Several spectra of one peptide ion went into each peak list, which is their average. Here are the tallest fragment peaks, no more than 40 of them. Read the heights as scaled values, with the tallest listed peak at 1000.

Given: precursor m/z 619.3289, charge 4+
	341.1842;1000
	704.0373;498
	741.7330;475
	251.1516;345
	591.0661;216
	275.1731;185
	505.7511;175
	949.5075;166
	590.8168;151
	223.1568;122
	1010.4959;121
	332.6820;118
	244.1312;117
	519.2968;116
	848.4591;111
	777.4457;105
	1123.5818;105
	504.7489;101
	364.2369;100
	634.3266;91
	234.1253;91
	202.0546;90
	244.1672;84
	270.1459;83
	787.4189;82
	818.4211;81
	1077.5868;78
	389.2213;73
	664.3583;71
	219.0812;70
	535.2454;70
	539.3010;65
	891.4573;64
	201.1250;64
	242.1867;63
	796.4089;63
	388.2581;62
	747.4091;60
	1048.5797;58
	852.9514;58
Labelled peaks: 244.1672 is y2 +PK | 519.2968 is y5 +AFG | 634.3266 is y6 +D | 591.0661 is y21(4+) | 251.1516 is b2 +IH | 364.2369 is b3 +L | 891.4573 is y16-H2O(2+) | 787.4189 is b7-NH3 | 223.1568 is a2
Assignment: IHLPGR[Deamidated]EAHALRDYLPDAFGPK (low, 50%); else IHLPGREAHALR[Deamidated]DYLPDAFGPK (very low, 5%)
Same sequence; the site is what is uncertain.

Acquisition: The sample under study is from Escherichia coli. The experiment used HCD for fragmentation.